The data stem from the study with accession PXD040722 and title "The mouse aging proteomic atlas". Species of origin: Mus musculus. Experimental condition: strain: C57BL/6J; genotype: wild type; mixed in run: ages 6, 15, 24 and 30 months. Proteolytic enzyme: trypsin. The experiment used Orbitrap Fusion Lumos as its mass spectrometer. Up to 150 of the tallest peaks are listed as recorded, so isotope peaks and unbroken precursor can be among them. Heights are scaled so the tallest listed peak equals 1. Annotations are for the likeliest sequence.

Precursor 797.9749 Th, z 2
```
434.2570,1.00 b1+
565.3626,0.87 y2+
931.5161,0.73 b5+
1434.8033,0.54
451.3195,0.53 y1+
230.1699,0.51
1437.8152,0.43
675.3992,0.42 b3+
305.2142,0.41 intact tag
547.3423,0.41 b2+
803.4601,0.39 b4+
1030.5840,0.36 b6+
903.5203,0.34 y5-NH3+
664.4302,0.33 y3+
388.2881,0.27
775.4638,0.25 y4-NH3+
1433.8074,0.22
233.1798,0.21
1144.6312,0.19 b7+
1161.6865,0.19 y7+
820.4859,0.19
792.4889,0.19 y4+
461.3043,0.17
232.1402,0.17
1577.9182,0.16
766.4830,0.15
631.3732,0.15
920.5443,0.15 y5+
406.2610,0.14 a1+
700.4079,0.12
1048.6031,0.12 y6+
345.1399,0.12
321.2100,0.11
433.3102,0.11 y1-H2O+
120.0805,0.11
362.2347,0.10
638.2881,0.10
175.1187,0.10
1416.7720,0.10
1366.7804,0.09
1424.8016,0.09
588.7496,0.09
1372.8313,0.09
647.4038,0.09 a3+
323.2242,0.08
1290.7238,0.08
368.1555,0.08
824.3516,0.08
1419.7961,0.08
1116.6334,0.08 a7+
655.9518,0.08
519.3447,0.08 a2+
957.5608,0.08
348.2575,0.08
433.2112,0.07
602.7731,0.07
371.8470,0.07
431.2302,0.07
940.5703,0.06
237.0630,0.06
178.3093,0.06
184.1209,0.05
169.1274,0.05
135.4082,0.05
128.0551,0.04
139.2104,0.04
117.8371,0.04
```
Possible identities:
1. (tmtpro)-ELQQQVNK(tmtpro) | confident
Monoisotopic mass: 1593.9336 Da; Measured neutral mass: 1593.935 Da; Order not fixed by the main ion series: none